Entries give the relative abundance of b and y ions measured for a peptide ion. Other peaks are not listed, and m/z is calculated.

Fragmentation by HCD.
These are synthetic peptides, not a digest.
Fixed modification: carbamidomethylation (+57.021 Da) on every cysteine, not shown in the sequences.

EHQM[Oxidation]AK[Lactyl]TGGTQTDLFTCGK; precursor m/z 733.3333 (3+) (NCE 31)
147.113	554	y1
198.087	73	b3++
204.134	170	y2
267.109	299	b2
395.167	155	b3
407.182	33	b6++
457.705	117	b7++
486.216	104	b8++
514.727	75	b9++
565.251	40	b10++
612.281	999	y5
614.287	40	y11++
629.280	103	b11++
642.798	155	y12++
679.804	105	b12++
737.317	40	b13++
813.356	245	b6
840.392	10	y7
867.394	23	b15++
914.404	61	b7
917.917	41	b16++
941.440	49	y8
971.425	43	b8
1028.447	98	b9
1034.975	124	y18++
1069.498	8	y9
1129.494	120	b10
1170.546	11	y10
1227.567	41	y11
1257.553	7	b11
1284.589	16	y12
1385.637	3	y13

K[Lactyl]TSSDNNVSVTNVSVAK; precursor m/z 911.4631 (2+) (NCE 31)
147.113	705	y1
218.150	999	y2
302.171	415	b2
317.218	245	y3
389.203	215	b3
476.235	108	b4
502.293	249	y10++
503.319	104	y5
591.262	100	b5
603.286	118	b11++
660.307	92	b12++
705.305	63	b6
709.842	394	b13++
718.409	288	y7
760.881	285	y15++
817.478	549	y8
904.510	912	y9
1003.578	197	y10
1005.448	153	b9
1117.621	139	y11
1231.664	337	y12
1346.691	132	y13
1520.755	575	y15
1621.803	75	y16

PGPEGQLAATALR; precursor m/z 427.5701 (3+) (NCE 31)
155.081	115	b2
175.119	221	y1
180.124	10	y3++
230.648	23	y4++
252.134	49	b3
288.203	129	y2
359.240	195	y3
381.177	301	b4
438.198	110	b5
460.288	552	y4
531.325	919	y5
566.257	999	b6
592.325	23	y12++
602.362	459	y6
679.341	373	b7
715.446	45	y7
750.378	98	b8
821.415	48	b9

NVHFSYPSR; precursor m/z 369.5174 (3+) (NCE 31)
175.119	728	y1
180.106	332	y3++
249.627	29	b4++
262.151	259	y2
359.204	999	y3
447.217	59	y7++
496.751	2	y8++
498.246	80	b4
522.267	33	y4
585.278	134	b5
609.299	90	y5
748.341	27	b6
756.367	36	y6

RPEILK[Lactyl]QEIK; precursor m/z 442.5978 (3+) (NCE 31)
147.113	576	y1
248.648	15	b4++
254.161	332	b2
260.197	240	y2
305.190	53	b5++
359.211	145	y5++
383.204	999	b3
389.239	182	y3
405.248	123	b6++
415.753	29	y6++
469.277	120	b7++
496.288	872	b4
517.298	349	y4
533.798	75	b8++
590.340	33	b9++
609.372	348	b5
717.414	743	y5
809.488	127	b6
830.498	281	y6
937.547	35	b7
1066.589	64	b8

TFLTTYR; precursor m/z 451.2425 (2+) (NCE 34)
175.119	251	y1
249.123	223	b2
338.182	61	y2
362.207	12	b3
439.230	112	y3
540.278	510	y4
653.362	999	y5
800.430	88	y6

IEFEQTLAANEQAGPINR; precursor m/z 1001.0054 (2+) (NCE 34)
175.119	200	y1
243.134	428	b2
289.162	158	y2
390.202	158	b3
499.299	137	y4
519.245	76	b4
556.320	350	y5
627.357	245	y6
748.351	29	b6
755.416	212	y7
884.458	122	y8
998.501	411	y9
1069.538	716	y10
1140.576	999	y11
1253.660	426	y12
1354.707	363	y13
1482.766	137	y14
1611.808	43	y15
1758.877	24	y16

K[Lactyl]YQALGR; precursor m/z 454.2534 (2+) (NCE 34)
175.119	525	y1
232.140	176	y2
345.224	175	y3
364.187	136	b2
416.262	629	y4
492.245	89	b3
544.320	999	y5
707.383	756	y6

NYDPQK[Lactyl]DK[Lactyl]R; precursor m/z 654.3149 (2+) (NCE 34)
175.119	113	y1
278.114	198	b2
375.235	241	y2
393.140	78	b3
458.248	270	y6++
490.262	80	y3
515.762	30	y7++
690.378	119	y4
818.368	9	b6
818.437	81	y5
915.489	999	y6
1030.516	291	y7
1193.580	11	y8